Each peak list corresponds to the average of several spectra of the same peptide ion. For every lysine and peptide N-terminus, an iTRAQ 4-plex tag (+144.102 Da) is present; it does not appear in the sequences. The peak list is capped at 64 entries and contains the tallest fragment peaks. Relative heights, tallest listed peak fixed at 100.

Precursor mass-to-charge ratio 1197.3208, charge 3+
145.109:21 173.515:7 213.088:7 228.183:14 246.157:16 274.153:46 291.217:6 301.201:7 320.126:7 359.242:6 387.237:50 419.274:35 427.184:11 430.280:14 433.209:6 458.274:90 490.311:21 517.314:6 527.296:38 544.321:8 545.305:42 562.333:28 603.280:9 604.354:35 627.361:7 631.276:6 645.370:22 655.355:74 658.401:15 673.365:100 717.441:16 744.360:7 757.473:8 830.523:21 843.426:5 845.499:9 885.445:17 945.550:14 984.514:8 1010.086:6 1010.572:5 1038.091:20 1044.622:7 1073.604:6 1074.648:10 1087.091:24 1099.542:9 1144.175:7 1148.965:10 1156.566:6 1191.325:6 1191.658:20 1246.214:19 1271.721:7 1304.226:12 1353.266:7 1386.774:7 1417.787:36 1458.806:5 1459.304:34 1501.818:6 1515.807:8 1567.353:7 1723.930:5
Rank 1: ELASQPDVDGFLVGGASLKPEFVDIINAKQ (0.99)
PTMs: only the fixed ones
Chemical formula: C154[13C]9H261N38[15N]3O49
Calculated mass: 3588.9405 Da
Cleavages seen: 20 of 29
Order not shown by the fragments: P6-D7, L12-V13, G14-L18, P20-F22, K29-Q30
Assignments:
419.274,y2
490.311,y3
604.354,y4
717.441,y5
830.523,y6
945.550,y7
1044.622,y8
1417.787,y11
845.499,y12^2
1038.091,y17^2
1144.175,y19^2
1246.214,y21^2
1353.266,y23^2
1459.304,y25^2
274.153,b1
387.237,b2
458.274,b3
545.305,b4
673.365,b5
885.445,b7
984.514,b8
1099.542,b9
1156.566,b10
1087.091,b19^2
527.296,b4-H2O
655.355,b5-H2O
246.157,a1
359.242,a2
430.280,a3
517.314,a4
645.370,a5
1191.325,prec-H2O^3
213.088,internal PD
320.126,internal DGF
427.184,internal PDVD
433.209,internal DGFL
631.276,internal PDVDGF
145.109,whole tag
1191.658,prec-H2O^3 isotope

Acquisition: Species of origin: Plasmodium falciparum. Acquired with HCD fragmentation.